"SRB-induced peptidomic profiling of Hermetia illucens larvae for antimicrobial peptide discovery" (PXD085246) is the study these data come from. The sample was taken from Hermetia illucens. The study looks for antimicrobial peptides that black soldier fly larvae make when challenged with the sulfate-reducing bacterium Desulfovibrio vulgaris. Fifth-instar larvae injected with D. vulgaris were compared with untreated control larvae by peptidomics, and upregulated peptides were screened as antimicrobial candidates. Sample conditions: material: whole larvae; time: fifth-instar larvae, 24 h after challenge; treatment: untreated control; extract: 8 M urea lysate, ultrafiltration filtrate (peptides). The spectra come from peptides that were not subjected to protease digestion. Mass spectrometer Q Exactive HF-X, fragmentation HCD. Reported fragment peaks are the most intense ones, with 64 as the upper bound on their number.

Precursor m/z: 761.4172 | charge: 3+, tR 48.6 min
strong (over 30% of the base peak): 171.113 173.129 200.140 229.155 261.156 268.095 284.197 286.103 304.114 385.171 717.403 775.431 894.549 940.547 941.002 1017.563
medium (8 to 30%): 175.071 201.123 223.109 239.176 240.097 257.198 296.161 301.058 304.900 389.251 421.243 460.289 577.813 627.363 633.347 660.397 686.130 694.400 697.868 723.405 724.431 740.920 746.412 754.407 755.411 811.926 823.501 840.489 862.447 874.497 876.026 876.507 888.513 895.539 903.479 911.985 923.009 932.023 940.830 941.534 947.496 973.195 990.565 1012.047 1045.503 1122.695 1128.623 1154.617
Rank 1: DSTVEAAKKVVHEIDTVAKKN
Probability correct: 99%
Error: +0.9 ppm | Explained intensity: 57% | Organism: Hermetia illucens | Residues the ladder does not order: D1-T3, A7-K8, K9-V11, K20-N21
Identified fragments: 286.103 b3-H2O, 261.156 y2, 171.113 internal VA, 200.140 internal AK, 385.171 b4-H2O, 173.129 internal TV-CO, 304.114 b3, 940.547 y17^2, 775.431 y7, 1017.563 y9, 947.496 b18^2, 660.397 y6, 888.513 y8, 811.926 b15^2, 201.123 internal TV, 389.251 y3, 932.023 y17-NH3^2, 911.985 b17^2, 876.026 y16^2, 633.347 b12^2, 697.868 b13^2, 460.289 y4, 862.447 b16^2, 257.198 internal KK, 755.411 p-H2O^3, 1154.617 y10, 175.071 a2, 577.813 y10^2, 903.479 b17-NH3^2, 740.920 y13^2, 1128.623 b11, 840.489 y15^2, 754.407 b14^2